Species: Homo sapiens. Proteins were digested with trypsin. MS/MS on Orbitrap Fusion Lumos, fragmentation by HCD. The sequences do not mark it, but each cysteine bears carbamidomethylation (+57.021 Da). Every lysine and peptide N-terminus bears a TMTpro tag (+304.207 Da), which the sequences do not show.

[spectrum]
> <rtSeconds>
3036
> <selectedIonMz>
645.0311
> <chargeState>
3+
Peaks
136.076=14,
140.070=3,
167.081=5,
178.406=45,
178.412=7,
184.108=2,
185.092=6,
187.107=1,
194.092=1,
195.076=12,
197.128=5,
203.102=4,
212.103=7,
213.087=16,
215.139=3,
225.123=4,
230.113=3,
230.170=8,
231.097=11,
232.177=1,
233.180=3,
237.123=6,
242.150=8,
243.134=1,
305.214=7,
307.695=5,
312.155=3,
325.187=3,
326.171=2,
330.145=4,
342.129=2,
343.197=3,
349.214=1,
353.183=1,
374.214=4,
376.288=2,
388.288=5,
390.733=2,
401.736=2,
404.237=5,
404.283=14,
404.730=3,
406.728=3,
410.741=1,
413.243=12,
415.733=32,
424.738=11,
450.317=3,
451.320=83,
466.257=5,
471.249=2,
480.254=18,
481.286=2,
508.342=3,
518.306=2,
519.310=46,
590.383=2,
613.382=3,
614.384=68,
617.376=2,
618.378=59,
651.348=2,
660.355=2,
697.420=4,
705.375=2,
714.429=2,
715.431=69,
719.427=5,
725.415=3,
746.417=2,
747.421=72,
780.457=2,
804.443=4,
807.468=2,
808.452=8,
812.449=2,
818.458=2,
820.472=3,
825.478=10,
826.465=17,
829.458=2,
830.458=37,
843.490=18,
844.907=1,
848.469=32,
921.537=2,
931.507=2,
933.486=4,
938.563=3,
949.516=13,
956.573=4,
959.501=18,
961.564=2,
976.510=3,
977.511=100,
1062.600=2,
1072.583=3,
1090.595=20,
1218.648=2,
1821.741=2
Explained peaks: 136.076 = Imm-Y, 203.102 = int(ET-CO), 212.103 = int(QT-H2O), 213.087 = int(ET-H2O), 215.139 = int(EL-CO), 225.123 = int(EL-H2O), 230.113 = int(QT), 231.097 = int(ET), 242.150 = int(LQ), 243.134 = int(EL), 305.214 = whole tag, 307.695 = y2^2+, 325.187 = int(LQT-H2O), 343.197 = int(LQT), 349.214 = y3-H2O^2+, 376.288 = a1, 404.283 = b1, 413.243 = y4-H2O^2+, 451.320 = y1, 519.310 = b2, 590.383 = a3, 614.384 = y2, 618.378 = b3, 697.420 = y3-H2O, 715.431 = y3, 719.427 = a4, 747.421 = b4, 820.472 = a5, 825.478 = y4-H2O, 826.465 = y4-NH3, 830.458 = b5-H2O, 843.490 = y4, 848.469 = b5, 938.563 = y5-H2O, 949.516 = a6, 956.573 = y5, 959.501 = b6-H2O, 977.511 = b6, 1062.600 = a7, 1072.583 = b7-H2O, 1090.595 = b7, 1218.648 = b8
Best hit: VDVETELQTYK
P(correct): 99%
Mods: only the fixed ones
Elemental formula: C74[13C]14H143N15[15N]4O28
Bond coverage: 10 of 10
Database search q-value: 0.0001
Protein match: RUN and FYVE domain-containing protein 2 (RUFY2, Q8WXA3)
Residues: 278-288
Organism: Homo sapiens
Order not fixed by the main ion series: none